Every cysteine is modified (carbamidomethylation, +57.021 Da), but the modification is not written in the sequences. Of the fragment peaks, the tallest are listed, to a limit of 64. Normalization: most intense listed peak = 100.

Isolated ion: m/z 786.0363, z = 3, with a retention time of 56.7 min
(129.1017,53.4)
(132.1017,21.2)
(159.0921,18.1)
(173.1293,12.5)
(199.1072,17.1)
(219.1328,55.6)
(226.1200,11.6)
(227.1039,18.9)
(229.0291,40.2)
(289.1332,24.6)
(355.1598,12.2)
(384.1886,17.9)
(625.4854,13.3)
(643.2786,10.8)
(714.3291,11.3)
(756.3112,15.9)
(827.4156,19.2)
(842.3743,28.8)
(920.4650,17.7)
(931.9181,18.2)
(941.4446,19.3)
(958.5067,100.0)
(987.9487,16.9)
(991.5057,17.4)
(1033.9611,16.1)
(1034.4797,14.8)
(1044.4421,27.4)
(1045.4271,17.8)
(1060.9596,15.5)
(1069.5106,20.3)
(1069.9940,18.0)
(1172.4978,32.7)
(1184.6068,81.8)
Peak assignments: 132.1017 y1+ +L, 219.1328 y2+ +S, 958.5067 y9+, 1184.6068 y11+ +PE, 1034.4797 y20++, 289.1332 b2+ +KC, 643.2786 b5+ +PQE, 714.3291 b6+ +A, 842.3743 b8+ +GA, 1044.4421 b10+ +SD, 1172.4978 b11+ +Q, 1033.9611 b19++, 931.9181 b18-H2O++, 1060.9596 b20-NH3++, 199.1072 PT internal, 226.1200 PQ internal, 227.1039 PE internal, 355.1598 PQE internal, 159.0921 imm. W
Top candidate: KCPQEAGASDQPEPTRGAWASL (confidence 0.90)
Modifications: only the fixed ones | Calculated monoisotopic mass: 2355.0914 Da | Precursor mass error: -1.8 ppm | Matched intensity: 64% | Backbone bonds with an ion: 10 of 21 | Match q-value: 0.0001 | Neutral mass: 2355.087 Da

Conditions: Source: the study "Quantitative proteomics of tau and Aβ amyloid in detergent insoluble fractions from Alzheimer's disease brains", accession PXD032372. Sampled organism(s): Homo sapiens. Experimental condition: material: frontal cortex; clinical group: Alzheimer's disease. Cleavage enzyme: Lys-N. Fragmentation was carried out by HCD, with Orbitrap Eclipse as the instrument.